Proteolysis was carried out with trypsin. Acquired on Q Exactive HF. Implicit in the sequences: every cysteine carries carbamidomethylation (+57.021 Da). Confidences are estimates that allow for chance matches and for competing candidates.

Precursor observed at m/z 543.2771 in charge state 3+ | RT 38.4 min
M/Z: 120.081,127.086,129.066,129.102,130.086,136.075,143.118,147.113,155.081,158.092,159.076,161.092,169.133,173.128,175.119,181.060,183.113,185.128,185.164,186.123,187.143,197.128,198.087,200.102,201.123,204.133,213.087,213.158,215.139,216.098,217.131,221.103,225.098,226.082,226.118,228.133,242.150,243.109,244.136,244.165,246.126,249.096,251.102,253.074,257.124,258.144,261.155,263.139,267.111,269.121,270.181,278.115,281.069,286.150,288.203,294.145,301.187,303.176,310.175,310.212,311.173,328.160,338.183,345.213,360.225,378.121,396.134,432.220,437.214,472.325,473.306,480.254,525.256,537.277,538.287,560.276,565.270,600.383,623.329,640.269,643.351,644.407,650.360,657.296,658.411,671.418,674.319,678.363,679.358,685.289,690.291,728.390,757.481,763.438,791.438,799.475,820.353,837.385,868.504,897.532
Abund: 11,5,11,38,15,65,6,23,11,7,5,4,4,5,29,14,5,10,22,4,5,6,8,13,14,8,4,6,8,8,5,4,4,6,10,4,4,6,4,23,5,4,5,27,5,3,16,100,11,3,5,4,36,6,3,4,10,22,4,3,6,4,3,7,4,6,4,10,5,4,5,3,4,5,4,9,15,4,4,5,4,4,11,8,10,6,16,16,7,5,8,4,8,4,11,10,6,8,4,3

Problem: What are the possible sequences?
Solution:
1) AGIEHGLLYNQEQR [high, 99%]

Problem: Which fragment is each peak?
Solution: 129.07 -> b2; 136.08 -> Imm-Y; 158.09 -> y1-17; 175.12 -> y1; 242.15 -> b3; 286.15 -> y2-17; 303.18 -> y2; 432.22 -> y3; 437.21 -> internal GIEH; 537.28 -> prec-18^3; 560.28 -> y4; 565.27 -> b6; 650.36 -> a7; 657.30 -> y5-17; 674.32 -> y5; 678.36 -> b7; 791.44 -> b8; 820.35 -> y6-17; 837.39 -> y6
Likely also present: AGAQVTLVTPK, charge 2, m/z 542.82; its peaks: 147.11 -> y1; 200.10 -> b3; 244.17 -> y2; 328.16 -> b4; 345.21 -> y3; 658.41 -> y6; 757.48 -> y7